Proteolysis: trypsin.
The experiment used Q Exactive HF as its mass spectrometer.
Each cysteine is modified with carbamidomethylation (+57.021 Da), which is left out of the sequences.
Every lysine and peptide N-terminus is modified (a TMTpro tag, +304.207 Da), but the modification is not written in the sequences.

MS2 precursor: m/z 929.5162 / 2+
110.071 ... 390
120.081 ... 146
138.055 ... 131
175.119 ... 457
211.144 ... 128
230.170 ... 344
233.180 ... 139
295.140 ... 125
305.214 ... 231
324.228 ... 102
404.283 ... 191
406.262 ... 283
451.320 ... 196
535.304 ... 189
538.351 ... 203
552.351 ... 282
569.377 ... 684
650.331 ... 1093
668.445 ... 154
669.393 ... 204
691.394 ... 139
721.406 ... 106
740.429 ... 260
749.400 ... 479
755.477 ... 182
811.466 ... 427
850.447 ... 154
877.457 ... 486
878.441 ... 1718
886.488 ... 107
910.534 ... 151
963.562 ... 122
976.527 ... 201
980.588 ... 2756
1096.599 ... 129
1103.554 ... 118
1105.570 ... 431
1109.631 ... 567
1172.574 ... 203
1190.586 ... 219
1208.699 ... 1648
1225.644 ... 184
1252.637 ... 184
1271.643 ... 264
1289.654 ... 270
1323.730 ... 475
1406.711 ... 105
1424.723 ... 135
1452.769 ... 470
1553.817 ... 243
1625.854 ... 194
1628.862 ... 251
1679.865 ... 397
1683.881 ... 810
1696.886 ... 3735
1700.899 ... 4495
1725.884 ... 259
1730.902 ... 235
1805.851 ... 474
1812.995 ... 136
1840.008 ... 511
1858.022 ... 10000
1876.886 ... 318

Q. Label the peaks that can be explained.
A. y1 +R = 175.119, y5 = 569.377, y6 +V = 668.445, y7 +S = 755.477, y9 +PQ = 980.588, y10 +E = 1109.631, y11 +V = 1208.699, y12 +D = 1323.730, y13 +E = 1452.769, b1 +T = 406.262, b2 +E = 535.304, b3 +D = 650.331, b4 +V = 749.400, b5 +E = 878.441, b7 +PQ = 1103.554, b8 +S = 1190.586, b9 +V = 1289.654, y5-NH3 = 552.351, y9-NH3 = 963.562, b8-H2O = 1172.574, b9-H2O = 1271.643, a4 = 721.406, a5 = 850.447, precursor = 1858.022, internal PLL = 324.228, intact tag = 305.214

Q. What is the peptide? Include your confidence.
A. TEDVEPQSVPLLAR (0.99)
Apparently also in the isolation window: VTGEADVEFATHEDAVAAMSK (3+, m/z 929.48): y1 = 451.320, y2 = 538.351, y3 = 669.393, b4 = 691.394, y4 = 740.429, y5 = 811.466, b6 = 877.457, y6 = 910.534, b7 = 976.527, y8 = 1096.599, b8 = 1105.570, y9 = 1225.644, b9 = 1252.637, b11 = 1424.723, b14 = 1805.851, b15 = 1876.886